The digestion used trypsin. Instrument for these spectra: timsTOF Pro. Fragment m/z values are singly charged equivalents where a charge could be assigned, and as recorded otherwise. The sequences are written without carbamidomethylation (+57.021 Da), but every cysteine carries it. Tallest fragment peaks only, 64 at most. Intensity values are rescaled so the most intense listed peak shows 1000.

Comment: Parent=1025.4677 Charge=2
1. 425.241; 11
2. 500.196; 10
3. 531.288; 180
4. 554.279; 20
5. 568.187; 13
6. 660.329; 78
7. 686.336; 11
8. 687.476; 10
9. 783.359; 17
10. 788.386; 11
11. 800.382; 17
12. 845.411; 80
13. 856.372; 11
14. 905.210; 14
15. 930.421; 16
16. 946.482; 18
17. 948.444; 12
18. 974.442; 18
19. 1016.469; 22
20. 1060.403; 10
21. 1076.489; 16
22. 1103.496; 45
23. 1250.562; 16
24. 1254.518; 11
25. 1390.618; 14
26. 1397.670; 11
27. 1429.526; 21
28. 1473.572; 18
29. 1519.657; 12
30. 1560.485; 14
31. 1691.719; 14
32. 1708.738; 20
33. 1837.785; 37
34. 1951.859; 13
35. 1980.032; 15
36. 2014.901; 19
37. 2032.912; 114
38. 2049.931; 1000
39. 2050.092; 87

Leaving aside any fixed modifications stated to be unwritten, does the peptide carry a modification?
The answer is no.

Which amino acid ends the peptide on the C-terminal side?
Arginine, symbol R.

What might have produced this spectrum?
VLETENNFEEGQEPSATR
P(correct): 0.99

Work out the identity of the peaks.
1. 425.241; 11 b4-H2O
2. 500.196; 10 ?
3. 531.288; 180 y5
4. 554.279; 20 b5-H2O
5. 568.187; 13 ?
6. 660.329; 78 y6
7. 686.336; 11 b6
8. 687.476; 10 ?
9. 783.359; 17 b7-NH3
10. 788.386; 11 y7
11. 800.382; 17 b7
12. 845.411; 80 y8
13. 856.372; 11 ?
14. 905.210; 14 ?
15. 930.421; 16 b8-NH3
16. 946.482; 18 ?
17. 948.444; 12 ?
18. 974.442; 18 ?
19. 1016.469; 22 precursor-H2O++
20. 1060.403; 10 ?
21. 1076.489; 16 b9
22. 1103.496; 45 y10
23. 1250.562; 16 y11
24. 1254.518; 11 ?
25. 1390.618; 14 b12
26. 1397.670; 11 ?
27. 1429.526; 21 ?
28. 1473.572; 18 ?
29. 1519.657; 12 b13
30. 1560.485; 14 ?
31. 1691.719; 14 y15-NH3
32. 1708.738; 20 y15
33. 1837.785; 37 y16
34. 1951.859; 13 ?
35. 1980.032; 15 ?
36. 2014.901; 19 ?
37. 2032.912; 114 ?
38. 2049.931; 1000 precursor
39. 2050.092; 87 ?

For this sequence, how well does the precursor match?
The calculated m/z equals 1025.4716; accordingly, the error equals -3.8 ppm.